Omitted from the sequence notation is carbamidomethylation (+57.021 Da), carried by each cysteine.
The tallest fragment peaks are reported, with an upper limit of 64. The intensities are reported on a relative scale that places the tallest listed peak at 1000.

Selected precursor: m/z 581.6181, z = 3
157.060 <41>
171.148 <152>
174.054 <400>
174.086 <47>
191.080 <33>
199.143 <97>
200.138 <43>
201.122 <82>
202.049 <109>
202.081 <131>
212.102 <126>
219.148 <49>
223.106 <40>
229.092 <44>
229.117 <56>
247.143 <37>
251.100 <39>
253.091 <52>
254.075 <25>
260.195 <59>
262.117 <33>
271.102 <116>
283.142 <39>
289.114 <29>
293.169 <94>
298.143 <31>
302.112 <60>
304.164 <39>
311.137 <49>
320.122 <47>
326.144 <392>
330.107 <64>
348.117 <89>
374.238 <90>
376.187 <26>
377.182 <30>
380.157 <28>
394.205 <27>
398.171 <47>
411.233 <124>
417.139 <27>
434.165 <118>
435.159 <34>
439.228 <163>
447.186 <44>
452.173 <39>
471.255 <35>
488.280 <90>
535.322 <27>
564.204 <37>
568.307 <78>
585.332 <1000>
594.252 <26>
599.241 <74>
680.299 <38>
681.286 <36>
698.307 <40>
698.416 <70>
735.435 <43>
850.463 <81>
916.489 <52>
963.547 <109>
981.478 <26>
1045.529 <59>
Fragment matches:
a2: 174.086
internal-VE-CO: 201.122
b2: 202.081
internal-PN: 212.102
internal-FV-CO: 219.148
internal-SY-CO: 223.106
internal-NN: 229.092
internal-VE: 229.117
internal-FV: 247.143
internal-SY: 251.100
y2: 260.195
b3-H2O: 271.102
internal-YF-CO: 283.142
b3: 289.114
y5(2+): 293.169
internal-YF: 311.137
internal-EW[Dioxidation]-CO: 320.122
internal-PNN: 326.144
internal-EW[Dioxidation]-H2O: 330.107
internal-EW[Dioxidation]: 348.117
y3: 374.238
internal-FVE: 376.187
internal-SYF-H2O: 380.157
internal-SYF: 398.171
b4-H2O: 434.165
internal-IPNN: 439.228
internal-VEW[Dioxidation]: 447.186
b4: 452.173
y4-NH3: 471.255
y4: 488.280
y5-NH3: 568.307
y5: 585.332
internal-FVEW[Dioxidation]: 594.252
b5: 599.241
b6-H2O: 680.299
b6-NH3: 681.286
b6: 698.307
y6: 698.416
y7: 916.489
y8: 1045.529
What it could be:
- NSSYFVEW[Dioxidation]IPNNIK (90%)
PTMs: dioxidation on W8
Formula: C80H115N19O25
Error: +0.8 ppm
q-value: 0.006
Residues whose order the peaks leave open: N1-S2, I13-K14

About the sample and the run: Peptides were generated by digestion with trypsin. Instrument of acquisition: Q Exactive.